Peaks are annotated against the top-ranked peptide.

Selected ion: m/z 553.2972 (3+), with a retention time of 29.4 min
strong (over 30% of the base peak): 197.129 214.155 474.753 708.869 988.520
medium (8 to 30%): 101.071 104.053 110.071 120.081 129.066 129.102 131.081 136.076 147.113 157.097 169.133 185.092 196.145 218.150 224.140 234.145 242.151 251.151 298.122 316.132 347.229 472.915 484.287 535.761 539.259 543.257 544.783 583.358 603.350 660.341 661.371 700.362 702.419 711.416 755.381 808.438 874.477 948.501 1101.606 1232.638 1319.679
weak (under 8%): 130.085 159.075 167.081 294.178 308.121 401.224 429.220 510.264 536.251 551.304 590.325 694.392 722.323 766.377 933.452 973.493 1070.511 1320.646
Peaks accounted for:
m/z 214.155: a2
m/z 708.869: y12^2+
m/z 988.520: y8
m/z 484.287: y4
m/z 874.477: y7
m/z 136.076: immonium Y
m/z 185.092: int PS
m/z 234.145: y2
m/z 472.915: y12^3+
m/z 242.151: b2
m/z 1101.606: y9
m/z 583.358: y5
m/z 316.132: int PSM
m/z 147.113: y1
m/z 129.102: y1-H2O
m/z 711.416: y6
m/z 224.140: b2-H2O
m/z 298.122: int PSM-H2O
m/z 347.229: y3
m/z 157.097: int PS-CO
m/z 104.053: immonium M
m/z 110.071: immonium H
m/z 660.341: y11^2+
m/z 101.071: a1
m/z 543.257: int PSMLN
m/z 1319.679: y11
m/z 539.259: b5-H2O
m/z 1232.638: y10
m/z 251.151: int HI
m/z 700.362: y12-NH3^2+
m/z 429.220: int IPSM
m/z 551.304: y9^2+
m/z 694.392: y6-NH3
m/z 167.081: int PS-H2O
m/z 130.085: y1-NH3
Potential peptides: {"QIPSMLNYQVHISK": "99%"}
Modified residues: none
Calculated mass: 1656.8658 Da
Matched intensity: 61%
Bonds covered: 12 of 13
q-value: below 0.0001
Measured neutral mass: 1656.870 Da
Order not fixed by the main ion series: Q1-I2

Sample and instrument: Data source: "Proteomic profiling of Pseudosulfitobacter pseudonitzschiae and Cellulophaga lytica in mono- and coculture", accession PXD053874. Organisms in this study: Cellulophaga lytica and Pseudosulfitobacter pseudonitzschiae. Experimental condition: material: cells from agar colonies; medium: RMAR agar (1.2% agar). The proteins underwent trypsin digestion. Acquisition details: instrument Orbitrap Exploris 480, fragmentation HCD.